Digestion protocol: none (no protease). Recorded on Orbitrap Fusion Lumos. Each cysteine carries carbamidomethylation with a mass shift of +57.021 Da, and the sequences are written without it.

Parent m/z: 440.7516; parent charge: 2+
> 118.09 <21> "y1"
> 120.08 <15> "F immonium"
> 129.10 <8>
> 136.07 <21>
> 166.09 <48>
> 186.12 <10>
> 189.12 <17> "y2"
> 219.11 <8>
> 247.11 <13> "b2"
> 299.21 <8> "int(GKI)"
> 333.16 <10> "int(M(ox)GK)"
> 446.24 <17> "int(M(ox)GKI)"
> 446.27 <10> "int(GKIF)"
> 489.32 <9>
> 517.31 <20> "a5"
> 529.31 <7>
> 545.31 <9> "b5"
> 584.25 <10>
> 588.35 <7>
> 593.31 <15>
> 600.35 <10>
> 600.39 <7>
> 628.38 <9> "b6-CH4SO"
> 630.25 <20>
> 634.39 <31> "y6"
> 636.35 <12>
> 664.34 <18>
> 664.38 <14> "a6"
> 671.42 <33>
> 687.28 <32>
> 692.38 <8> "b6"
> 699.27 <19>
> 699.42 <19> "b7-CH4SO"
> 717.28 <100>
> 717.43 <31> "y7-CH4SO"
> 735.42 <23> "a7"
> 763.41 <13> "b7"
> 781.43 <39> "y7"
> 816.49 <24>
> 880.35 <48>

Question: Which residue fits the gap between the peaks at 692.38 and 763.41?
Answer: The interval measures 71.03 and matches alanine (A), residue mass 71.04.

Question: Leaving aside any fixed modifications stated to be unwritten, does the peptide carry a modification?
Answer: Yes. Modification list: oxidation on M2.

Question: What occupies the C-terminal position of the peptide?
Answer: Valine [V].

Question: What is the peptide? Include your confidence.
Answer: VM(ox)GKIFAV (confidence 0.99)

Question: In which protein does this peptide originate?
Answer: Kelch-like protein 8 (KLHL8, Q9P2G9, Homo sapiens), residues 552 to 559.

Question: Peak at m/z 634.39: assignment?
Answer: What appears at m/z 634.39 is y6, namely the last 6 residues (GKIFAV), charge 1+.